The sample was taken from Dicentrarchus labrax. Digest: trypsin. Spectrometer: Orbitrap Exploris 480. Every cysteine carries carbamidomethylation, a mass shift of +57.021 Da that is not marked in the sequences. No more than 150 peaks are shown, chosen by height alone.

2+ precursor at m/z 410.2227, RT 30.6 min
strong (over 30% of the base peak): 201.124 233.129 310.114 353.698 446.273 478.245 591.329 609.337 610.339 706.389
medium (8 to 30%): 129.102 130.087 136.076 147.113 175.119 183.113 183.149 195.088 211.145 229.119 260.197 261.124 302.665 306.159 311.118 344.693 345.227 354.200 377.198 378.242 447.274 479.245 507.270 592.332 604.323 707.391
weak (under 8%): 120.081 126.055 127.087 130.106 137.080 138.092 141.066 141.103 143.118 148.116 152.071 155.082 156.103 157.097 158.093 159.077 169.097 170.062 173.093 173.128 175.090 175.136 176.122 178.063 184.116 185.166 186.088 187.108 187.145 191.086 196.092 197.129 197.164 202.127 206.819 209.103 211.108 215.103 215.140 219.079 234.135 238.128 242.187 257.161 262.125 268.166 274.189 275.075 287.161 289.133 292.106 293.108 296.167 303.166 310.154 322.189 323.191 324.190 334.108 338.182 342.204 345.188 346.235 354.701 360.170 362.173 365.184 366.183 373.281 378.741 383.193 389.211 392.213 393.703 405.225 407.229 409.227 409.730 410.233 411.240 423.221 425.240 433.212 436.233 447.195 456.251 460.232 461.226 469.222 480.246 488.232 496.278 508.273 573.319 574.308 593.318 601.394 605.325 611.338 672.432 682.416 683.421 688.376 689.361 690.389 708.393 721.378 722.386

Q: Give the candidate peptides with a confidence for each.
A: EVLTAMR, probability 99%

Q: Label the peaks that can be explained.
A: 158.093 -> y1-17 | 175.119 -> y1 | 176.122 -> y1+i | 201.124 -> a2 | 202.127 -> a2+i | 211.108 -> b2-18 | 229.119 -> b2 | 287.161 -> y5-18(2+) | 289.133 -> y2-17 | 296.167 -> y5(2+) | 306.159 -> y2 | 324.190 -> b3-18 | 342.204 -> b3 | 360.170 -> y3-17 | 377.198 -> y3 | 425.240 -> b4-18 | 460.232 -> y4-18 | 478.245 -> y4 | 479.245 -> y4+i | 480.246 -> y4+2i | 496.278 -> b5-18 | 573.319 -> y5-18 | 574.308 -> y5-17 | 591.329 -> y5 | 592.332 -> y5+i | 690.389 -> y6
Probable co-eluting peptide: VDPANFR, 2+, precursor 409.71. Ions: 215.103 -> b2 | 322.189 -> y2 | 383.193 -> b4 | 436.233 -> y3 | 507.270 -> y4 | 604.323 -> y5